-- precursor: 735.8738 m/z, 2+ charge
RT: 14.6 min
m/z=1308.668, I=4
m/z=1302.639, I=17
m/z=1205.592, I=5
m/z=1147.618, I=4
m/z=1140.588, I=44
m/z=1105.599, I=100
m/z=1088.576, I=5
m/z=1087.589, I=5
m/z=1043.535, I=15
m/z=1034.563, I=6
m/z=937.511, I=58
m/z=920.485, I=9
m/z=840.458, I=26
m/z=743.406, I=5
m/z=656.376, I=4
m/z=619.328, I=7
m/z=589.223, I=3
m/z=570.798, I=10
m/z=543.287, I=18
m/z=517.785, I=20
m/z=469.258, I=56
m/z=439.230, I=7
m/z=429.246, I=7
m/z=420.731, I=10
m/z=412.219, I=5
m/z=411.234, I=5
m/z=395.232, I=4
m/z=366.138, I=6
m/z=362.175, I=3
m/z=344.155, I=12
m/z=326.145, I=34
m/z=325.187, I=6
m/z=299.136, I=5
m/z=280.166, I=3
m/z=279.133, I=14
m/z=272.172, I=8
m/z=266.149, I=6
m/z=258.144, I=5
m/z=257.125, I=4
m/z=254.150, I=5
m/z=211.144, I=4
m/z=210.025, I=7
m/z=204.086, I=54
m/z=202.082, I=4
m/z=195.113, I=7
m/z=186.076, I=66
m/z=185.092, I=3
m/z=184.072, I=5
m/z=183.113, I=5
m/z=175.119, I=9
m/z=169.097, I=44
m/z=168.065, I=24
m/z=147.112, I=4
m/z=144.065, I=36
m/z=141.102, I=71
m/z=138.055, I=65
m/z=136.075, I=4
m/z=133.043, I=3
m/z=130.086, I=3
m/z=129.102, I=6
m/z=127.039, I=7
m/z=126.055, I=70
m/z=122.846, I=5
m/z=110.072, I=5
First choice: APPPSLPSPSR with O-linked sugar of composition HexNAc1Hex1 (+365.132 Da) (unlocalised)
Match probability: 90%
Observed mass: 1469.733 Da
Interpreted peaks:
138.055: HexNAc fragment oxonium
141.102: a2+
144.065: HexNAc fragment oxonium
168.065: HexNAc-2H2O oxonium
169.097: b2+
175.119: y1+
185.092: internal-PS
186.076: HexNAc-H2O oxonium
195.113: internal-PP
204.086: HexNAc oxonium
211.144: internal-LP
266.149: b3+
366.138: HexHexNAc oxonium
395.232: internal-PPSL
412.219: y8-NH3++
420.731: y8++
469.258: y9++
517.785: y10++
543.287: y5+
656.376: y6+
743.406: y7+
840.458: y8+
920.485: y9-NH3+
937.511: y9+
1034.563: y10+
1105.599: Y0+
1308.668: Y1+

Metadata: Sample source (organism): Homo sapiens. The study surveys proteins other than human chorionic gonadotrophin in commercial hCG pharmaceutical formulations. Several batches of urine-derived products and one recombinant product were digested and analysed by shotgun proteomics to identify contaminating urinary proteins. Proteolysis was carried out with trypsin. These are HCD spectra acquired on Q Exactive.